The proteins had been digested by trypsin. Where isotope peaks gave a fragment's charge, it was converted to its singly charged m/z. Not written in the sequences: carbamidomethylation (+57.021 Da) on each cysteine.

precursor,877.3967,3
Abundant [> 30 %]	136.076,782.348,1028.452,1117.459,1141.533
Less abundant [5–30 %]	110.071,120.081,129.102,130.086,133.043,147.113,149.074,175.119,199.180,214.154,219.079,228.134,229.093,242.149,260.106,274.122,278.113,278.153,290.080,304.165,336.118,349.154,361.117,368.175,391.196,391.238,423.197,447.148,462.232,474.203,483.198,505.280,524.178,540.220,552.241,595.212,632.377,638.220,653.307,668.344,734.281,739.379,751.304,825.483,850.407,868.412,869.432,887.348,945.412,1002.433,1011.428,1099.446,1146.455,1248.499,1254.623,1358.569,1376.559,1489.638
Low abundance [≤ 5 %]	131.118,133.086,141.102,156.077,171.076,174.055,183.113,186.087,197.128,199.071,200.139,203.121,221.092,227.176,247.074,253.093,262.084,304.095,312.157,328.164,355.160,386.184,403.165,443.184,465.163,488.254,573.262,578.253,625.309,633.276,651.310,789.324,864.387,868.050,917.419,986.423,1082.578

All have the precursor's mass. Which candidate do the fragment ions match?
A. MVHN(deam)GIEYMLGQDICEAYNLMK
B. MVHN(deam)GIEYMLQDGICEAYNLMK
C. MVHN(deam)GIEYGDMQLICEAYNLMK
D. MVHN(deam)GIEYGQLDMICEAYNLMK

C fits best. Looking at matched b and y ions, we get 16 for A, 16 for B, 20 for C and 17 for D.

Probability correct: 0.99
Ion assignments: 110.071 imm(H), 129.102 y1-H2O, 130.086 y1-NH3, 133.043 imm(C(cam)), 136.076 imm(Y), 147.113 y1, 199.180 int. LI-CO, 200.139 int. NL-CO, 203.121 a2, 214.154 int. QL-CO, 219.079 int. DM-CO, 221.092 int. YG, 227.176 int. LI, 228.134 int. NL, 242.149 int. QL, 247.074 int. DM, 253.093 int. HN(deam), 260.106 int. MQ, 262.084 int. CE-CO, 274.122 int. IC, 278.113 int. YN, 278.153 y2, 290.080 int. CE, 304.095 int. GDM, 336.118 int. YGD, 361.117 int. CEA, 368.175 b3, 391.196 int. YNL, 391.238 y3, 403.165 int. ICE, 423.197 int. HN(deam)GI, 462.232 int. AYNL, 465.163 int. EYGD, 474.203 int. ICEA, 483.198 b4, 488.254 y4-NH3, 505.280 y4, 524.178 int. CEAY, 540.220 b5, 625.309 a6, 651.310 y5-NH3, 653.307 b6, 668.344 y5, 739.379 y6, 782.348 b7, 850.407 y7-H2O, 917.419 a8, 945.412 b8, 1002.433 b9, 1011.428 y8-NH3, 1028.452 y8, 1099.446 b10-H2O, 1117.459 b10, 1141.533 y9, 1248.499 b11, 1254.623 y10, 1376.559 b12, 1489.638 b13